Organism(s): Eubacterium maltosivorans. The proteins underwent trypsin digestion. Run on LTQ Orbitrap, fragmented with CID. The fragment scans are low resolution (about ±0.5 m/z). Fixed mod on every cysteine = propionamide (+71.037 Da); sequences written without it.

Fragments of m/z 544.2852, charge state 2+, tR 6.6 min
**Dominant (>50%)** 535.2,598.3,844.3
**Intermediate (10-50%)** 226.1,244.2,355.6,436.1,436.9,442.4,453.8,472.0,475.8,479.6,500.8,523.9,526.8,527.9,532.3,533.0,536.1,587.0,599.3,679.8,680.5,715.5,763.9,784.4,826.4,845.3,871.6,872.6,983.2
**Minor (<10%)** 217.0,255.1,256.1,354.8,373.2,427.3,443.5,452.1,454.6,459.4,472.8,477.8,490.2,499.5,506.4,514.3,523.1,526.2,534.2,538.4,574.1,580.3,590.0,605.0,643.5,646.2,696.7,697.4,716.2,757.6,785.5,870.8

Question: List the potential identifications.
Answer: SESSVPKEPK
Assignment confidence: 99%

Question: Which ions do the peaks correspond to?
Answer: 535.2 (precursor-H2O++), 598.3 (y(5)), 844.3 (b(8)), 436.1 (y(8)++), 244.2 (y(2)), 599.3 (y(5) iso1), 871.6 (y(8)), 845.3 (b(8) iso1), 715.5 (b(7)), 500.8 (y(9)++), 784.4 (y(7)), 826.4 (b(8)-H2O), 226.1 (y(2)-H2O), 872.6 (y(8) iso1), 217.0 (b(2)), 490.2 (b(5)), 580.3 (y(5)-H2O)